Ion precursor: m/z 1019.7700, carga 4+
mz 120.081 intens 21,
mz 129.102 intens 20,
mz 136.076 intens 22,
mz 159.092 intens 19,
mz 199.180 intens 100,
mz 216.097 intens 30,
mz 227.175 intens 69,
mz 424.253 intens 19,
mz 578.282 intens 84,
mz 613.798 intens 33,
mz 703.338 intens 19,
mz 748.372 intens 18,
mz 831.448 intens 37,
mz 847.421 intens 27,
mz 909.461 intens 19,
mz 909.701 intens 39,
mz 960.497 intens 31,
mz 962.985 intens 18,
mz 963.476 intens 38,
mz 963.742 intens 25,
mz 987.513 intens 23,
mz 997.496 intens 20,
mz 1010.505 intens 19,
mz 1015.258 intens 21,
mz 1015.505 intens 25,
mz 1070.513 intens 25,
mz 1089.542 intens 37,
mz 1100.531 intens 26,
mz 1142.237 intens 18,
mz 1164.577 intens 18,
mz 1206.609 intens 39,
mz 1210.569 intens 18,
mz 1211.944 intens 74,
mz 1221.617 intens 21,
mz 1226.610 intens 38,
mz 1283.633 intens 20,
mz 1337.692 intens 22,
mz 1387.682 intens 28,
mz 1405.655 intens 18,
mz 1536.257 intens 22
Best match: LLSQPISQHGQLANFLQAHEHLSWLHEINSQELEK isolated at M+1
Assignment confidence: 0.45
Runners-up: LLSQPISQHGQLAN[Deamidated]FLQAHEHLSWLHEINSQELEK (0.30); LLSQPISQHGQLANFLQ[Deamidated]AHEHLSWLHEINSQELEK (0.10)
From protein: Nuclear pore complex protein Nup133 (NUP133, Q8WUM0)
Protein positions: 914-948
Measured neutral mass: 4075.051 Da (M+1 peak)
What each peak is (top candidate): 120.081 imm(F); 129.102 y1-H2O; 159.092 imm(W); 199.180 a2; 216.097 int SQ; 227.175 b2; 424.253 b4-H2O; 613.798 y10(2+); 847.421 y7; 960.497 y8; 962.985 y33(4+); 987.513 b9-NH3; 1015.258 p-NH3(4+); 1015.505 p-NH3(4+) M+1; 1089.542 y9; 1100.531 y18(2+); 1164.577 y19(2+); 1211.944 y31(3+); 1226.610 y10; 1283.633 y33(3+); 1536.257 y26(2+)

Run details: The sample was taken from Homo sapiens. Sample details: run type: fraction series; strain: HEK293; material: cells; dose: 250 µg peptide; fraction: 05. Enzymatic digestion was performed using trypsin. Fragmentation was carried out by HCD.